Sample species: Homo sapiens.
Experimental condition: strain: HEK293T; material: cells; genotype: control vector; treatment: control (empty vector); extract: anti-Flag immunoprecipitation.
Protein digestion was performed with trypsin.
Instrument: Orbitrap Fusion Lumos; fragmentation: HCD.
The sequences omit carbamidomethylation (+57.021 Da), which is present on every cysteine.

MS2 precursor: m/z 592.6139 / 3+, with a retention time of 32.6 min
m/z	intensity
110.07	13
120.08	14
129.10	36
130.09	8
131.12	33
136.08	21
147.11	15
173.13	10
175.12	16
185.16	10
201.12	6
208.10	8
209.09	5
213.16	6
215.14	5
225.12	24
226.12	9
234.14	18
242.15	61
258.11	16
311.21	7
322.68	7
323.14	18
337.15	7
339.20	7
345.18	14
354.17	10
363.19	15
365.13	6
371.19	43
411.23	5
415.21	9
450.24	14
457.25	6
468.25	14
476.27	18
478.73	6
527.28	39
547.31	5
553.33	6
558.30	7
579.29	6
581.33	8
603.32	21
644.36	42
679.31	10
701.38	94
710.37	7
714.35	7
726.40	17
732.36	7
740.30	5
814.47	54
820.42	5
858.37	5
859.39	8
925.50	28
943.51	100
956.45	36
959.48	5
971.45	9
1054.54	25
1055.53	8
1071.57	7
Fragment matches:
147.11	y1 +K
415.21	y3 +HM
859.39	y7
956.45	y8 +P
478.73	y8++
1055.53	y9 +V
201.12	b2 +IS
129.10	y1-H2O
130.09	y1-NH3
173.13	a2
110.07	imm(H)
136.08	imm(Y)
Best match: ISGGYENVPTDDIHMK [probable, 90%]
Formula: C76H118N20O27S
Precursor error: +0.2 ppm
Protein: Procollagen-lysine,2-oxoglutarate 5-dioxygenase 2 (PLOD2, O00469)
Location: 599-614
Species: Homo sapiens
Observed mass: 1774.820 Da
Order not shown by the fragments: I1-S2, G3-N7, T10-I13, H14-M15